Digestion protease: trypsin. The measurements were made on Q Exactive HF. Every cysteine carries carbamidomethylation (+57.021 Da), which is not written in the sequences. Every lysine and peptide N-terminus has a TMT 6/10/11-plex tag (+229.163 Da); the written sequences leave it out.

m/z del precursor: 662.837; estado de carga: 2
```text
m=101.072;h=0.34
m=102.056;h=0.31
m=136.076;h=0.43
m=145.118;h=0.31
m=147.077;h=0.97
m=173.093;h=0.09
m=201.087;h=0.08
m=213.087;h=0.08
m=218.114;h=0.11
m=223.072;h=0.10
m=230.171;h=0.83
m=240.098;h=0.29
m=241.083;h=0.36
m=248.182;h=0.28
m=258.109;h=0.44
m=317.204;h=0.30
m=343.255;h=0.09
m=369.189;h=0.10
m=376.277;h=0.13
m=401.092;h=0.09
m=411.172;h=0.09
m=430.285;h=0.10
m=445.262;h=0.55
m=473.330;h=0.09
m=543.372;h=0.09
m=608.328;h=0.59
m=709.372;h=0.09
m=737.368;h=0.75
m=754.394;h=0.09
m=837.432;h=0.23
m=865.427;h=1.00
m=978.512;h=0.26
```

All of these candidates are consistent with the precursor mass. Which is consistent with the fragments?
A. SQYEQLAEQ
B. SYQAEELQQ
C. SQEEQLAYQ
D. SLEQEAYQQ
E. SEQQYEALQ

A, which is SQYEQLAEQ. Matched b and y ions per candidate: 7 for A, 3 for B, 3 for C, 3 for D and 3 for E.

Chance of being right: 0.99
Fragment ions: y1 at 147.077; b1 at 317.204; b2 at 445.262; b3 at 608.328; b4 at 737.368; b5 at 865.427; b6 at 978.512; y2-H2O at 258.109; a4 at 709.372; a5 at 837.432; int(AE-CO) at 173.093; int(AE) at 201.087; Imm-Q at 101.072; Imm-E at 102.056; Imm-Y at 136.076; tag ion at 230.171